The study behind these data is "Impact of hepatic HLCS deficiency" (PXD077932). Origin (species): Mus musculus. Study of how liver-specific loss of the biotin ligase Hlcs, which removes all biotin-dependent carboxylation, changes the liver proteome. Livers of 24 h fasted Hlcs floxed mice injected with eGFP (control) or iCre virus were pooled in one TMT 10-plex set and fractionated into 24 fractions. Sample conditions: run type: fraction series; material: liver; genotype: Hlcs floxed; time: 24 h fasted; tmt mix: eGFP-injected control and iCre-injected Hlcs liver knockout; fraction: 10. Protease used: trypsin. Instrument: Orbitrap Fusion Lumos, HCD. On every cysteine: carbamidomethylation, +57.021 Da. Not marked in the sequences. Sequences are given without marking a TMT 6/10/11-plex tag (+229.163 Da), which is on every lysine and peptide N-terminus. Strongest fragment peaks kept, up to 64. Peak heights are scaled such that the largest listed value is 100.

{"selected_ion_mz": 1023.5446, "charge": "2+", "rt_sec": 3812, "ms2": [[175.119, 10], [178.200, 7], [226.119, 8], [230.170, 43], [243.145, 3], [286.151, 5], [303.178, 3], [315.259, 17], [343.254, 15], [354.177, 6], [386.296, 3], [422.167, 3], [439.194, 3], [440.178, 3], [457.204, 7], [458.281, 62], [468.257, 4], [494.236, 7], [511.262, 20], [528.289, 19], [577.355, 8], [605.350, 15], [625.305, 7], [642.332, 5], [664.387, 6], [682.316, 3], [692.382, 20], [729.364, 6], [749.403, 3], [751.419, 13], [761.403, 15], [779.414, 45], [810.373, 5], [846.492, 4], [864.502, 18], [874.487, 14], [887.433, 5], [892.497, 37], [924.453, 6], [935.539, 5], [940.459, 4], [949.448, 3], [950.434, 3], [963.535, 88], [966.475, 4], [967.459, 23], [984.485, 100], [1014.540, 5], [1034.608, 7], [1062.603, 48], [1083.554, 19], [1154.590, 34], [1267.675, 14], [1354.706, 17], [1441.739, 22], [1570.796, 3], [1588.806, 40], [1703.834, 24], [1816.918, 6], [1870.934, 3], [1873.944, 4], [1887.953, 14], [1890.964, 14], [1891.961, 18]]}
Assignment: IDFSSIAVPGTSNPQQR
Confidence in the match: 0.99
Elemental formula: C86[13C]4H145N24[15N]O29
Mass error: +0.1 ppm
Matched intensity: 88%
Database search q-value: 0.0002
Source protein: Protein DDI1 homolog 2 (Ddi2, A2ADY9)
Location: 94-110
Measured neutral mass: 2045.075 Da
Stretches of unproven order: G10-T11, P14-Q15
Fragment ions: 175.119: y1, 226.119: PQ internal, 230.170: tag ion, 286.151: y2-17, 303.178: y2, 315.259: a1, 343.254: b1, 354.177: PQQ internal, 457.204: PGTSN internal, 458.281: b2, 511.262: y4-17, 528.289: y4, 577.355: a3, 605.350: b3, 625.305: y5-17, 642.332: y5, 664.387: a4, 692.382: b4, 729.364: y6, 751.419: a5, 761.403: b5-18, 779.414: b5, 864.502: a6, 874.487: b6-18, 887.433: y8, 892.497: b6, 935.539: a7, 963.535: b7, 966.475: y9-18, 967.459: y9-17, 984.485: y9, 1014.540: parent-18^2+, 1034.608: a8, 1062.603: b8, 1083.554: y10, 1154.590: y11, 1267.675: y12, 1354.706: y13, 1441.739: y14, 1570.796: y15-18, 1588.806: y15, 1703.834: y16